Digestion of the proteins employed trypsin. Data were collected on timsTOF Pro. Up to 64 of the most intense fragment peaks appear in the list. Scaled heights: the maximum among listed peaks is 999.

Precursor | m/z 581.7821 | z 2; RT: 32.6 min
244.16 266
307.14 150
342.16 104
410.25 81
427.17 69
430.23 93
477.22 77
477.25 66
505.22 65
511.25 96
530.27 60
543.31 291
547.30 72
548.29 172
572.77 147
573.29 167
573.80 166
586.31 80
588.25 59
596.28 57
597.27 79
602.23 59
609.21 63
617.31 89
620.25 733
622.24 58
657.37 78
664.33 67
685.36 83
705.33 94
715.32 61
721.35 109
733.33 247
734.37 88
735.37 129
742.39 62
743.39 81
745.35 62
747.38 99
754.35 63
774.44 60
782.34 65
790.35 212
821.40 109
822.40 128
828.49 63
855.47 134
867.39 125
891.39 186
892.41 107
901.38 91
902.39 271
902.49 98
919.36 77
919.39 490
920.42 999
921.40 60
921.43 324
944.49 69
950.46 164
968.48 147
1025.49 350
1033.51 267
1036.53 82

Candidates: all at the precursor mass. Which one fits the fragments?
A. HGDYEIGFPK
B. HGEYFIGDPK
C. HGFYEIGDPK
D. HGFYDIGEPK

HGFYDIGEPK, candidate D. b and y ions that find a matching peak: 5 for A, 4 for B, 7 for C and 12 for D.

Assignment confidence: 99%
Peaks accounted for:
620.25 → b5+
919.39 → b8+
1025.49 → y9+
543.31 → y5+
244.16 → y2+
733.33 → b6+
790.35 → b7+
891.39 → a8+
950.46 → y8-H2O+
572.77 → precursor-H2O++
968.48 → y8+
821.40 → y7+
342.16 → b3+
705.33 → a6+
430.23 → y4+
901.38 → b8-H2O+
477.22 → a4+
505.22 → b4+
715.32 → b6-H2O+
602.23 → b5-H2O+